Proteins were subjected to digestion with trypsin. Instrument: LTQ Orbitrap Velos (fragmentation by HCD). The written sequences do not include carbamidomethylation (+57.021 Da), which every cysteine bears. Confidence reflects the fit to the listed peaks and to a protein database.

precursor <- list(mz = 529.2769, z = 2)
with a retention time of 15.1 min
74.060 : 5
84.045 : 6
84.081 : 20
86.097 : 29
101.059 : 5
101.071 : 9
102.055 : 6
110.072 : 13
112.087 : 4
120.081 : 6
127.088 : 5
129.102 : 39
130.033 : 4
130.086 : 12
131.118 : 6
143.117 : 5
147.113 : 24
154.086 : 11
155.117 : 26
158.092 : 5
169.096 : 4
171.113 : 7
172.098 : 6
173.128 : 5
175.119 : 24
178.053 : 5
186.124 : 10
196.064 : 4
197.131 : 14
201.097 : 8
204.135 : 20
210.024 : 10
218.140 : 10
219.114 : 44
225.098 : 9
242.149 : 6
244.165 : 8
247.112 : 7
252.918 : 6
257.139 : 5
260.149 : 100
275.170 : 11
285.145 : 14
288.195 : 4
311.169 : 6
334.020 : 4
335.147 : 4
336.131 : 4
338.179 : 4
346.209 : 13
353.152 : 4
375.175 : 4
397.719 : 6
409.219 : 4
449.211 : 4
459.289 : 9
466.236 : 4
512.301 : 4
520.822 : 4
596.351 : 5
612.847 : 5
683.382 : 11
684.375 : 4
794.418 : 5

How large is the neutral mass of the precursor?
Neutral mass = 2 × (m/z − 1.00728) = 1056.539 Da.

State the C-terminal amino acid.
Lysine, symbol K.

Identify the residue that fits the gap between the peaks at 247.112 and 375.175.
For a gap of 128.063, the match is glutamine (Q), with residue mass 128.059.

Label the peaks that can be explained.
147.113  y1 +K
204.135  y2 +G
275.170  y3 +A
346.209  y4 +A
459.289  y5 +L
596.351  y6 +H
683.382  y7 +S
247.112  b2 +M(ox)V
375.175  b3 +Q
129.102  y1-H2O
130.086  y1-NH3
186.124  y2-H2O
794.418  y8-NH3
397.719  y8-NH3^2
311.169  b3-CH4SO
219.114  a2
335.147  internal QSH-H2O
338.179  internal SHL
353.152  internal QSH
409.219  internal SHLA
466.236  internal QSHL
84.045  immonium Q-NH3
84.081  immonium K-NH3
86.097  immonium L/I
101.071  immonium Q
110.072  immonium H
684.375  y7 13C

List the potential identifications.
* M(ox)VQSHLAAGK (prob. 0.99)

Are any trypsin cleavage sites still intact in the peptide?
None.

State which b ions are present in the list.
b2 and b3.